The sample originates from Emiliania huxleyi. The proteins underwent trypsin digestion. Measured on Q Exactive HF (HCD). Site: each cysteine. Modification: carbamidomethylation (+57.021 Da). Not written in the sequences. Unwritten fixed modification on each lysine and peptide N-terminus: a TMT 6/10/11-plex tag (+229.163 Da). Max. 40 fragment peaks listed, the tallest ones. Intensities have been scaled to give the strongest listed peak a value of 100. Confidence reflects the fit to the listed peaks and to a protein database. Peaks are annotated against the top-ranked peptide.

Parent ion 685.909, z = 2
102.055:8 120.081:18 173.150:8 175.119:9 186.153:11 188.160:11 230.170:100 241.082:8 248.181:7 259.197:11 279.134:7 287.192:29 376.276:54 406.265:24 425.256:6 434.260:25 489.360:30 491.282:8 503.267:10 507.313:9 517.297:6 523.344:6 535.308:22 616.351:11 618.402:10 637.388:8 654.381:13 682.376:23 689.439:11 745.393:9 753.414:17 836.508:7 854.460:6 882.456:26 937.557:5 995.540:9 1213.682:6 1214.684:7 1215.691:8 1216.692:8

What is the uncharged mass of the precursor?
1369.803 Da. Working: subtract the proton mass 1.00728 from the m/z, then multiply by 2.

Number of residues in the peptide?
A total of 8 residues.

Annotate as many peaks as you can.
y1: 376.276
y2: 489.360
y3: 618.402
y4: 689.439
y5: 836.508
y6: 937.557
b1: 287.192
b2: 434.260
b3: 535.308
b4: 682.376
b5: 753.414
b6: 882.456
b7: 995.540
b3-H2O: 517.297
a1: 259.197
a2: 406.265
a3: 507.313
a4: 654.381
a6: 854.460
immonium E: 102.055
immonium F: 120.081
intact tag: 230.170

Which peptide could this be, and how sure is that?
GFTFAELK
Est. probability: 0.99

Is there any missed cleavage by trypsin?
No, none.

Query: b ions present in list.
b1, b2, b3, b4, b5, b6 and b7.

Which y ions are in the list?
y1, y2, y3, y4, y5 and y6.